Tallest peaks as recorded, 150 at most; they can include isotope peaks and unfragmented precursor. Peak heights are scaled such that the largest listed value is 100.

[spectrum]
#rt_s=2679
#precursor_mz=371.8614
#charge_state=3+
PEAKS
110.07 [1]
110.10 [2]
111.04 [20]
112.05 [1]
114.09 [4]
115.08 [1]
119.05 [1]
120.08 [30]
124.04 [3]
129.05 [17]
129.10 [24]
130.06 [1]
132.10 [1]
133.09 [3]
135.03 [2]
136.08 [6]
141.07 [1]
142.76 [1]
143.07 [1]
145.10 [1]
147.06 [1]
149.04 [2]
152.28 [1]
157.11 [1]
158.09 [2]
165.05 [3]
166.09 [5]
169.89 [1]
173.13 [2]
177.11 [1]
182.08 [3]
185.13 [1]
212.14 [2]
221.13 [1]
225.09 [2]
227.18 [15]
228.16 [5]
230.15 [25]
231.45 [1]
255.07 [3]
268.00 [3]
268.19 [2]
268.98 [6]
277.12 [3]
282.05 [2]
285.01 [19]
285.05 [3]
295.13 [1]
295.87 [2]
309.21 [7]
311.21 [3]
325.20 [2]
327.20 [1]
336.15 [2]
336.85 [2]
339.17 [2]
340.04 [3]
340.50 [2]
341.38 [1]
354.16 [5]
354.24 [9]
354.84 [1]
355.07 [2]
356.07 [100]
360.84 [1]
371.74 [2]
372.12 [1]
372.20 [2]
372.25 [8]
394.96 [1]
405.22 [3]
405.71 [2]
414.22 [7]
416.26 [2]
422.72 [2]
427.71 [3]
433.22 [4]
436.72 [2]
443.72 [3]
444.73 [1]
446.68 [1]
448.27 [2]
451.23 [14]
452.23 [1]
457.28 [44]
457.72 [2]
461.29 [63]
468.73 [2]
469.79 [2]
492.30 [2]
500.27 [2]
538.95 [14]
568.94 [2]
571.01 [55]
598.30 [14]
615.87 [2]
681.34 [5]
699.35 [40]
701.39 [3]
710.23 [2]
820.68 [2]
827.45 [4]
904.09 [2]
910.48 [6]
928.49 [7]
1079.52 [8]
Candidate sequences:
- NATKTFREF (0.99)
Modified residues: none
Error: +0.8 ppm
Bond coverage: 8 of 8
Species: Homo sapiens
Order not fixed by the main ion series: none
Labelled peaks: imm(F) at 120.08 | a2 at 158.09 | y1 at 166.09 | y2-H2O at 277.12 | y2 at 295.13 | y6-H2O²⁺ at 405.22 | y6-NH3²⁺ at 405.71 | y6²⁺ at 414.22 | y3-H2O at 433.22 | y3 at 451.23 | y3 isotope at 452.23 | y8²⁺ at 500.27 | y4 at 598.30 | y5-H2O at 681.34 | y5 at 699.35 | y6 at 827.45 | y7-H2O at 910.48 | y7 at 928.49

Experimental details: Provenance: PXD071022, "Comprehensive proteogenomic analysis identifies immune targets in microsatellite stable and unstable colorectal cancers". The sample comes from Homo sapiens. Conditions of this sample: material: primary tumor tissue (colon); clinical group: colorectal adenocarcinoma; extract: HLA class I peptides (W6/32 immunoprecipitation). Peptides analyzed as is, no protease digest. Tandem mass spectra were obtained on Orbitrap Ascend.